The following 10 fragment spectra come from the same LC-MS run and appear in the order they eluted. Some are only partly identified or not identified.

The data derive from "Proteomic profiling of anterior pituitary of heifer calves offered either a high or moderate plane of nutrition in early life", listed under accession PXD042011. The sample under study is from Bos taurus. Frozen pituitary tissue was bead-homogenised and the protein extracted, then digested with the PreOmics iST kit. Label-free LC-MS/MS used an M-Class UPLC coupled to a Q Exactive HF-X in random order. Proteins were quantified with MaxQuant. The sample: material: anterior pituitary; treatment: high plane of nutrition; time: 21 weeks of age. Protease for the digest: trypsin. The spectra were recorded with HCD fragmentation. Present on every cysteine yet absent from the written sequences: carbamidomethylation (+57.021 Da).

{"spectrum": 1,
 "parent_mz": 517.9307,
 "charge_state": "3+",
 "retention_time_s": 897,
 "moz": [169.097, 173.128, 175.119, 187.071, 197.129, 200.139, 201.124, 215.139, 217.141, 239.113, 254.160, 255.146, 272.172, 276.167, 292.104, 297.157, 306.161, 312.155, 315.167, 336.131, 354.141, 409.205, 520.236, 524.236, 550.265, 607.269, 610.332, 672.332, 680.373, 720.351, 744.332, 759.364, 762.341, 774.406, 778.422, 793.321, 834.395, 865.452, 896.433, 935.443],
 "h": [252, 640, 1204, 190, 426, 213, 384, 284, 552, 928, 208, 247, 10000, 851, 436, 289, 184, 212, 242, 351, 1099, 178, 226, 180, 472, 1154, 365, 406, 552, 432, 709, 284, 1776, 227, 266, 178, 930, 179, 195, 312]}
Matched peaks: 175.119 -> y1 | 672.332 -> y6 | 759.364 -> y7 | 896.433 -> y8
Candidate: VKGEELHSPDEGVR 90%
Precursor error: +0.9 ppm; Taxon: Bos taurus; Neutral mass: 1550.770 Da

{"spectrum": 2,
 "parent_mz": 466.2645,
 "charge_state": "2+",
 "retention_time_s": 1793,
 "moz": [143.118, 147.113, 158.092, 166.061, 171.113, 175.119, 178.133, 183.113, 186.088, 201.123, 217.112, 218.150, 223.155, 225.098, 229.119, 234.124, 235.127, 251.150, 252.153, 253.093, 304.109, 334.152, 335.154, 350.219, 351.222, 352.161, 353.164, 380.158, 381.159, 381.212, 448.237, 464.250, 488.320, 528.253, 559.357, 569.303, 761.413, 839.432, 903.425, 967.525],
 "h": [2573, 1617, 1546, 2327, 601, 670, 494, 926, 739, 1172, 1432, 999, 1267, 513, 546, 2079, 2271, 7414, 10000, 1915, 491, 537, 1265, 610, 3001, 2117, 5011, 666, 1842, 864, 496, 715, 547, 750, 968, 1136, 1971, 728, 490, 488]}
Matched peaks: 143.118 -> a2 | 158.092 -> y1-NH3 | 171.113 -> b2 | 175.119 -> y1 | 381.212 -> y7++ | 488.320 -> y4 | 559.357 -> y5 | 761.413 -> y7
Candidate: GISDAVITR 90%
Precursor error: +1.1 ppm; Taxon: Bos taurus; Neutral mass: 930.514 Da

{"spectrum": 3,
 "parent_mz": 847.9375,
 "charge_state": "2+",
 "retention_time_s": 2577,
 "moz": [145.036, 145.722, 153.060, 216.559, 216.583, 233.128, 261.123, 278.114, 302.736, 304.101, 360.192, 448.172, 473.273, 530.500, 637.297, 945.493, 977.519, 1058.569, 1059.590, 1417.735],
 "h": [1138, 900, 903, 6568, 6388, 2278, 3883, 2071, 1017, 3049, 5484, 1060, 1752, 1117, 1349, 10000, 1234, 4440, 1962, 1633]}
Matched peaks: 278.114 -> b2 | 360.192 -> internal-PYV | 473.273 -> internal-PYVL | 637.297 -> b5 | 945.493 -> y8 | 1058.569 -> y9 | 1417.735 -> y12
Candidate: YNPYVLPVQCTGKR 60%
Neutral mass: 1693.860 Da

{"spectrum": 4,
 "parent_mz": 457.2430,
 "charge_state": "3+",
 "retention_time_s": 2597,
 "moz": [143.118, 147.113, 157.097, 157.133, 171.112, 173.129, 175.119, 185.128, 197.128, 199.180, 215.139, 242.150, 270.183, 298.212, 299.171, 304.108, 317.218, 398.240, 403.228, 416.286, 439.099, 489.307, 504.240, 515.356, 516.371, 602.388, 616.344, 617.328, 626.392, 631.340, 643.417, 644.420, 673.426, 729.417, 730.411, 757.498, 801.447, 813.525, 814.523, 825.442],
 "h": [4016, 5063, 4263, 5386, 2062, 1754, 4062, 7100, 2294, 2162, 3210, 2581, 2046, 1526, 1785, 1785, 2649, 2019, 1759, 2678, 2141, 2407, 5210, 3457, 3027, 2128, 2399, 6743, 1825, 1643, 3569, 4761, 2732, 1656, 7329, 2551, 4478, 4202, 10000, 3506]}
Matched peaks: 143.118 -> a2 | 171.112 -> b2 | 175.119 -> y1 | 403.228 -> y3 | 631.340 -> y5 | 825.442 -> y7
Candidate: VAMKDPPDLLDR 90%
Precursor error: +0.0 ppm; Taxon: Bos taurus; Neutral mass: 1368.707 Da
Probable co-eluting peptide: VGLQVVAVK/2 at m/z 456.80, with 147.113 -> y1 | 157.097 -> b2 | 270.183 -> b3 | 317.218 -> y3 | 398.240 -> b4 | 416.286 -> y4 | 515.356 -> y5 | 643.417 -> y6

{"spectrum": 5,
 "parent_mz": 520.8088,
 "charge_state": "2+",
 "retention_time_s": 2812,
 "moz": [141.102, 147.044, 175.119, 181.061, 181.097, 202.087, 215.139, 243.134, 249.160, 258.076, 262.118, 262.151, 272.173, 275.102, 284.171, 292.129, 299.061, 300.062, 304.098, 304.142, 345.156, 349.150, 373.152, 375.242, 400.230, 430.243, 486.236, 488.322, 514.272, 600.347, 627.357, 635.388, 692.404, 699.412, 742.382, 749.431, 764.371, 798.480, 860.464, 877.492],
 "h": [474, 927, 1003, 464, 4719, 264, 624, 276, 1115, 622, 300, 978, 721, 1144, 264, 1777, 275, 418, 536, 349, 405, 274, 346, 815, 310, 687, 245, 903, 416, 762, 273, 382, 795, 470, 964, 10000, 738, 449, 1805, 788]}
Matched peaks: 175.119 -> y1 | 215.139 -> a2 | 243.134 -> b2 | 400.230 -> y3 | 600.347 -> y5 | 699.412 -> y6 | 798.480 -> y7
Candidate: EIVVSLPQR 90%
Precursor error: +0.4 ppm; Taxon: Bos taurus; Neutral mass: 1039.603 Da

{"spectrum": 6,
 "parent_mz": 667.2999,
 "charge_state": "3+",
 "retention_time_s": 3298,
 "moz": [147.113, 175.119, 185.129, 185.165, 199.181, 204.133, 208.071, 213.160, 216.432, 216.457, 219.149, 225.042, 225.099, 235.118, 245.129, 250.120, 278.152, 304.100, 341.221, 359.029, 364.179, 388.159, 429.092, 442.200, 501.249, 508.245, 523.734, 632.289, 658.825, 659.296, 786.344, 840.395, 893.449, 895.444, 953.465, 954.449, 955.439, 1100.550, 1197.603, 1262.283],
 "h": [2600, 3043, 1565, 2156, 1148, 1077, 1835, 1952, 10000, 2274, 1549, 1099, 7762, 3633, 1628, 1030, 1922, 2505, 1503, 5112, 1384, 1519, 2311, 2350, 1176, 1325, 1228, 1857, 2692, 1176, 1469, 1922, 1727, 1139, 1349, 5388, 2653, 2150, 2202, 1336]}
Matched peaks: 147.113 -> y1 | 225.099 -> b2 | 278.152 -> y2 | 388.159 -> b3 | 442.200 -> b7++ | 501.249 -> b4 | 508.245 -> y4 | 523.734 -> b8++ | 632.289 -> b5 | 786.344 -> y6 | 954.449 -> y8
Candidate: SHYLMHNYPAFMTEMK 99%
Precursor error: -0.6 ppm; Taxon: Bos taurus; Neutral mass: 1998.878 Da

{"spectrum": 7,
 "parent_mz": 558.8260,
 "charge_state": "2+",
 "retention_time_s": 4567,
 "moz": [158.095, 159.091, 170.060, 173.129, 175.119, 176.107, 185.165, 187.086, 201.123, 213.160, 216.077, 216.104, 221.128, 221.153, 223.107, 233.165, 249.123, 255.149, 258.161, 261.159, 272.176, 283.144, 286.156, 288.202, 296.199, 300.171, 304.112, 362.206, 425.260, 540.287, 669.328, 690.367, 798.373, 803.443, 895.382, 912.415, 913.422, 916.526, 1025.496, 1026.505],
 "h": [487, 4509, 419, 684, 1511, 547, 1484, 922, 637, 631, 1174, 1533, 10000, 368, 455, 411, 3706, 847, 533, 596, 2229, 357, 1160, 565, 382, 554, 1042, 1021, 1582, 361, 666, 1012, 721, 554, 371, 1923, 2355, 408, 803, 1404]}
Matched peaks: 173.129 -> a2 | 175.119 -> y1 | 201.123 -> b2 | 288.202 -> y2 | 296.199 -> b3-H2O | 803.443 -> y7 | 916.526 -> y8
Candidate: LSLLMAEALR 90%
Precursor error: +0.2 ppm; Taxon: Bos taurus; Neutral mass: 1115.637 Da
Probable co-eluting peptide: TFLVWINEEDHLR/3 at m/z 557.95, with 249.123 -> b2 | 362.206 -> b3 | 425.260 -> y3 | 540.287 -> y4 | 669.328 -> y5 | 798.373 -> y6 | 912.415 -> y7 | 1025.496 -> y8

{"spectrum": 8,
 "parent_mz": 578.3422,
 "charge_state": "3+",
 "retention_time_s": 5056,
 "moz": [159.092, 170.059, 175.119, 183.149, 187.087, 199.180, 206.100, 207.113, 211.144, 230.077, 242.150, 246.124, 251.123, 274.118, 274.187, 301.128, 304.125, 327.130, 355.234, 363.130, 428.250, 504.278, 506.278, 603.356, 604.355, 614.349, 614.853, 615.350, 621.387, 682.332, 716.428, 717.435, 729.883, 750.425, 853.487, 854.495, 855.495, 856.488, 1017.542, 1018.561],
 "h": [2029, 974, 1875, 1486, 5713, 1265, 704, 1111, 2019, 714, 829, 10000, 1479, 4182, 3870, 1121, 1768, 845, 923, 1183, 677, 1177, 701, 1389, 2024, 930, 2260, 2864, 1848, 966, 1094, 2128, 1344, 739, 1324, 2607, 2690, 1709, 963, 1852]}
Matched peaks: 175.119 -> y1 | 199.180 -> a2 | 274.187 -> y2 | 355.234 -> b3 | 604.355 -> y5-NH3 | 621.387 -> y5 | 750.425 -> y6 | 853.487 -> b8-NH3
Candidate: LLQIASPFLEPHLVR 90%
Precursor error: +0.7 ppm; Taxon: Bos taurus; Neutral mass: 1732.005 Da

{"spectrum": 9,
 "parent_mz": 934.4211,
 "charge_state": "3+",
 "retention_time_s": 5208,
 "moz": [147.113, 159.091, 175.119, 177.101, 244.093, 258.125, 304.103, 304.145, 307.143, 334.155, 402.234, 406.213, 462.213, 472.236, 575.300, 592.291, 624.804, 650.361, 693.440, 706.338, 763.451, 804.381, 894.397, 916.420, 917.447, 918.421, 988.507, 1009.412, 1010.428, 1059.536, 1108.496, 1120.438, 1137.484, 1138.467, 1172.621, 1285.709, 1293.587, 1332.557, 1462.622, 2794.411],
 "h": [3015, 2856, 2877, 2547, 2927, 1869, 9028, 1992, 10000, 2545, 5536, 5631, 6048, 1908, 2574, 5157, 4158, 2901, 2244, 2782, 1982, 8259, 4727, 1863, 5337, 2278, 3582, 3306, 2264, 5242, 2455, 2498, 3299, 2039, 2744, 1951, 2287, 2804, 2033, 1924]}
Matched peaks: 147.113 -> y1 | 159.091 -> W immonium | 244.093 -> internal-QD | 307.143 -> y2 | 334.155 -> b2 | 406.213 -> y3 | 462.213 -> b3 | 575.300 -> b4 | 592.291 -> y4 | 706.338 -> y5 | 894.397 -> y7 | 1009.412 -> y8 | 1108.496 -> b9 | 1137.484 -> y9 | 1293.587 -> y11 | 1462.622 -> y13-NH3
Candidate: FWQIQSCSALTGEGVQDGMNWVCK 99%
Precursor error: +0.3 ppm; Taxon: Bos taurus; Neutral mass: 2800.241 Da

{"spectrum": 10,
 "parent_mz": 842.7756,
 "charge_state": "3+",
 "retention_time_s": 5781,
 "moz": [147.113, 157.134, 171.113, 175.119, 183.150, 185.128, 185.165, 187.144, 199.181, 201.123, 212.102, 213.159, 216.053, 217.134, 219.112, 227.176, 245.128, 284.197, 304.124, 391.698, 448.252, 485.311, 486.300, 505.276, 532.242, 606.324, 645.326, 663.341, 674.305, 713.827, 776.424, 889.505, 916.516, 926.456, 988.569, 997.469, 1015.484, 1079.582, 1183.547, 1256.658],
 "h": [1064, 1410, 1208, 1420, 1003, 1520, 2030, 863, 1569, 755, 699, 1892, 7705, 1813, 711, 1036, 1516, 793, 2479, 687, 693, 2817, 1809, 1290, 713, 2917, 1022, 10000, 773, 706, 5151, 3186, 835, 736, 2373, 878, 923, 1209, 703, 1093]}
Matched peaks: 157.134 -> internal-AI-CO | 171.113 -> internal-GL | 175.119 -> y1 | 185.128 -> internal-AI | 185.165 -> internal-LV-CO | 199.181 -> internal-LI-CO | 213.159 -> internal-LV | 219.112 -> internal-FA | 227.176 -> internal-LI | 284.197 -> internal-LIG | 448.252 -> y4 | 505.276 -> y5 | 606.324 -> y6 | 645.326 -> y7-H2O | 663.341 -> y7 | 674.305 -> b7 | 776.424 -> y8 | 889.505 -> y9 | 988.569 -> y10 | 1183.547 -> b12
Candidate: AADPTFAMGHAIANGLVLIGTGSSVR 90%
Precursor error: -0.4 ppm; Neutral mass: 2525.305 Da